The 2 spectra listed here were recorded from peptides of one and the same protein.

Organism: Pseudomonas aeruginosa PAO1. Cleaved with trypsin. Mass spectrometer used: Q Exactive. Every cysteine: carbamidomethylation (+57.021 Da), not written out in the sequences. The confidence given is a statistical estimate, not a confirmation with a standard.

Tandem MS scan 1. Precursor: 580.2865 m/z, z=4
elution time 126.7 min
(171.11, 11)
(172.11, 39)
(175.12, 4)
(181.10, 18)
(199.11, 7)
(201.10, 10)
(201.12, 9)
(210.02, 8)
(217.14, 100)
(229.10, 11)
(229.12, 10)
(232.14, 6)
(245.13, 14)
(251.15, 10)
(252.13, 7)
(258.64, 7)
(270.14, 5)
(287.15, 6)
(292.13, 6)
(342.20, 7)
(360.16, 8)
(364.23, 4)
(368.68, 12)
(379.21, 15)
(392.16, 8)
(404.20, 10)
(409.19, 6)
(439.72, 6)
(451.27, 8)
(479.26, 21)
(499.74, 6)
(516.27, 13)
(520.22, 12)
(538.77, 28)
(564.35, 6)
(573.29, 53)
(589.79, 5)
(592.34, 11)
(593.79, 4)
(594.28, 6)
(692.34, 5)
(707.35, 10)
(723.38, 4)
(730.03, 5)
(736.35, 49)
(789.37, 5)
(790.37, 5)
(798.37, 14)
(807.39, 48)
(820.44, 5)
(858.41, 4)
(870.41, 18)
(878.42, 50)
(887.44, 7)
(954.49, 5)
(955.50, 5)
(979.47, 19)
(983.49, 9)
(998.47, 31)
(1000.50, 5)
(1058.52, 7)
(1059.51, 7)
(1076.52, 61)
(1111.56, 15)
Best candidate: MLDLLHPMYQPTAAYGHFGR, 99%
Peak annotations:
(171.11, 11) [int. PT-CO]
(172.11, 39) [unassigned]
(175.12, 4) [y1]
(181.10, 18) [int. PT-H2O]
(199.11, 7) [int. PT]
(201.10, 10) [int. PM-CO]
(201.12, 9) [int. LD-CO]
(210.02, 8) [unassigned]
(217.14, 100) [a2]
(229.10, 11) [int. PM]
(229.12, 10) [int. LD]
(232.14, 6) [y2]
(245.13, 14) [b2]
(251.15, 10) [int. LH]
(252.13, 7) [int. PTA-H2O]
(258.64, 7) [y4²⁺]
(270.14, 5) [int. PTA]
(287.15, 6) [y5²⁺]
(292.13, 6) [int. YQ]
(342.20, 7) [int. LDL]
(360.16, 8) [b3]
(364.23, 4) [int. LLH]
(368.68, 12) [y6²⁺]
(379.21, 15) [y3]
(392.16, 8) [int. PMY]
(404.20, 10) [y7²⁺]
(409.19, 6) [unassigned]
(439.72, 6) [y8²⁺]
(451.27, 8) [unassigned]
(479.26, 21) [int. DLLH]
(499.74, 6) [unassigned]
(516.27, 13) [y4]
(520.22, 12) [int. PMYQ]
(538.77, 28) [y10²⁺]
(564.35, 6) [unassigned]
(573.29, 53) [y5]
(589.79, 5) [unassigned]
(592.34, 11) [unassigned]
(593.79, 4) [y11-H2O²⁺]
(594.28, 6) [y11-NH3²⁺]
(692.34, 5) [unassigned]
(707.35, 10) [unassigned]
(723.38, 4) [b6]
(730.03, 5) [unassigned]
(736.35, 49) [y6]
(789.37, 5) [y14-H2O²⁺]
(790.37, 5) [y7-NH3]
(798.37, 14) [y14²⁺]
(807.39, 48) [y7]
(820.44, 5) [b7]
(858.41, 4) [unassigned]
(870.41, 18) [unassigned]
(878.42, 50) [y8]
(887.44, 7) [unassigned]
(954.49, 5) [unassigned]
(955.50, 5) [unassigned]
(979.47, 19) [y9]
(983.49, 9) [unassigned]
(998.47, 31) [unassigned]
(1000.50, 5) [unassigned]
(1058.52, 7) [y10-H2O]
(1059.51, 7) [unassigned]
(1076.52, 61) [y10]
(1111.56, 15) [unassigned]

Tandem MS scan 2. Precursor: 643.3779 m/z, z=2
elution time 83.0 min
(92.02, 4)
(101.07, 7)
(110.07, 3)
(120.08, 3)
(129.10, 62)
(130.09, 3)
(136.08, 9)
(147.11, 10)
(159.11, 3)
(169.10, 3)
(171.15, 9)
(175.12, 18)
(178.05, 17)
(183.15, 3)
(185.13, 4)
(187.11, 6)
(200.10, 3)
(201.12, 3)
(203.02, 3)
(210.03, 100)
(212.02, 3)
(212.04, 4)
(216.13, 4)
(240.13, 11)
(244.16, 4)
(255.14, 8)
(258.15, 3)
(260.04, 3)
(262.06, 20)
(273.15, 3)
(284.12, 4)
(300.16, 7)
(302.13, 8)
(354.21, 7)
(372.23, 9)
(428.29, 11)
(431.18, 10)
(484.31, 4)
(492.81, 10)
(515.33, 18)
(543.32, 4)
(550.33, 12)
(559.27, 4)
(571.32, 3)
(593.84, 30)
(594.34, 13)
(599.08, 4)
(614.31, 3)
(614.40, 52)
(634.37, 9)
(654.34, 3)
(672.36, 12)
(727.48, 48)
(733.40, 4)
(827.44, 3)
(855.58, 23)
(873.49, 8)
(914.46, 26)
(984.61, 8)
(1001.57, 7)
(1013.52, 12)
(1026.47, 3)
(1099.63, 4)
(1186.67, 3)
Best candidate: VSDEKIVQLVR, 99%
Peak annotations:
(92.02, 4) [unassigned]
(101.07, 7) [imm Q]
(110.07, 3) [unassigned]
(120.08, 3) [unassigned]
(129.10, 62) [unassigned]
(130.09, 3) [unassigned]
(136.08, 9) [unassigned]
(147.11, 10) [unassigned]
(159.11, 3) [a2]
(169.10, 3) [b2-H2O]
(171.15, 9) [unassigned]
(175.12, 18) [y1]
(178.05, 17) [unassigned]
(183.15, 3) [unassigned]
(185.13, 4) [unassigned]
(187.11, 6) [b2]
(200.10, 3) [unassigned]
(201.12, 3) [unassigned]
(203.02, 3) [unassigned]
(210.03, 100) [unassigned]
(212.02, 3) [unassigned]
(212.04, 4) [unassigned]
(216.13, 4) [unassigned]
(240.13, 11) [int. EK-H2O]
(244.16, 4) [unassigned]
(255.14, 8) [unassigned]
(258.15, 3) [int. EK]
(260.04, 3) [unassigned]
(262.06, 20) [unassigned]
(273.15, 3) [unassigned]
(284.12, 4) [b3-H2O]
(300.16, 7) [unassigned]
(302.13, 8) [b3]
(354.21, 7) [unassigned]
(372.23, 9) [unassigned]
(428.29, 11) [y7²⁺]
(431.18, 10) [b4]
(484.31, 4) [unassigned]
(492.81, 10) [y8²⁺]
(515.33, 18) [y4]
(543.32, 4) [unassigned]
(550.33, 12) [y9²⁺]
(559.27, 4) [b5]
(571.32, 3) [unassigned]
(593.84, 30) [y10²⁺]
(594.34, 13) [unassigned]
(599.08, 4) [unassigned]
(614.31, 3) [unassigned]
(614.40, 52) [y5]
(634.37, 9) [parent-H2O²⁺]
(654.34, 3) [b6-H2O]
(672.36, 12) [b6]
(727.48, 48) [y6]
(733.40, 4) [unassigned]
(827.44, 3) [unassigned]
(855.58, 23) [y7]
(873.49, 8) [unassigned]
(914.46, 26) [unassigned]
(984.61, 8) [y8]
(1001.57, 7) [unassigned]
(1013.52, 12) [unassigned]
(1026.47, 3) [unassigned]
(1099.63, 4) [unassigned]
(1186.67, 3) [y10]

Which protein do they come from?
S-adenosylmethionine synthase (metK, Q9I5Z0).

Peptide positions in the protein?
VSDEKIVQLVR (322-332), MLDLLHPMYQPTAAYGHFGR (345-364).

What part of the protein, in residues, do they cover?
8% coverage, from 31 of 396 residues.